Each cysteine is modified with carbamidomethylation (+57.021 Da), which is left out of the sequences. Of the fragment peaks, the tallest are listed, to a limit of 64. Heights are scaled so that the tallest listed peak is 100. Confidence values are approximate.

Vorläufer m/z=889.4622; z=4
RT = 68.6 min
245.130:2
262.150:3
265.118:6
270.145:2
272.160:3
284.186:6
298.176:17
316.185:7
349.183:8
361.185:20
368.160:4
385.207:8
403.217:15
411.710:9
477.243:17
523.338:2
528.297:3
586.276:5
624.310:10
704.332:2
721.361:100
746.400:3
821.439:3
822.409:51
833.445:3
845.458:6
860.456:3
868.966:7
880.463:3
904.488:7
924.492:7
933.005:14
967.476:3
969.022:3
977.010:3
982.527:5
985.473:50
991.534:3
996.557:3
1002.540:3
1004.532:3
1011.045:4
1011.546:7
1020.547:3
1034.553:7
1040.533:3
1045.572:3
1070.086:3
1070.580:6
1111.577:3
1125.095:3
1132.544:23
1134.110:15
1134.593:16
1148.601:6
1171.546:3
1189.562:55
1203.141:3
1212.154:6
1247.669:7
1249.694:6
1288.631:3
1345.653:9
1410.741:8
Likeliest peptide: TTLSPPPHVFAVYKITDSLAAGVGFYTPFGASSR (prob. 0.50) or TTLSPPPHVFAVYKLTDSLAAGVGFYTPFGASSR (prob. 0.50)
I/L variants: identical fragment masses.
Annotation, taking the likeliest candidate: 262.15 [y2 +SR]; 349.18 [y3 +S]; 477.24 [y5 +GA]; 624.31 [y6 +F]; 721.36 [y7 +P]; 361.19 [y7^2+]; 822.41 [y8 +T]; 411.71 [y8^2+]; 985.47 [y9 +Y]; 1132.54 [y10 +F]; 1189.56 [y11 +G]; 1288.63 [y12 +V]; 1345.65 [y13 +G]; 316.19 [b3 +TTL]; 403.22 [b4 +S]; 1148.60 [b11]; 1247.67 [b12 +V]; 1410.74 [b13 +Y]; 1034.55 [b19^2+]; 1070.09 [b20^2+ +A]; 1134.11 [b22^2+ +AG]; 1212.15 [b24^2+ +VG]; 704.33 [y7-17]; 967.48 [y9-18]; 1171.55 [y11-18]; 586.28 [y11-18^2+]; 298.18 [b3-18]; 385.21 [b4-18]; 969.02 [b18-18^2+]; 1125.10 [b22-18^2+]; 1203.14 [b24-18^2+]; 245.13 [int(PF)]; 265.12 [int(YT)]; 272.16 [int(SLA)]; 368.16 [int(GFY)]; 528.30 [int(PPPHV)]; 1070.58 [b20^2+ M+1]

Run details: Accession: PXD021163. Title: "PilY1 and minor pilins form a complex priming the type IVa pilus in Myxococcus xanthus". The sample originates from Myxococcus xanthus DK 1622. Recorded for this sample: strain: DK1622 derivative. Protease used: trypsin. Acquisition instrument: Q Exactive.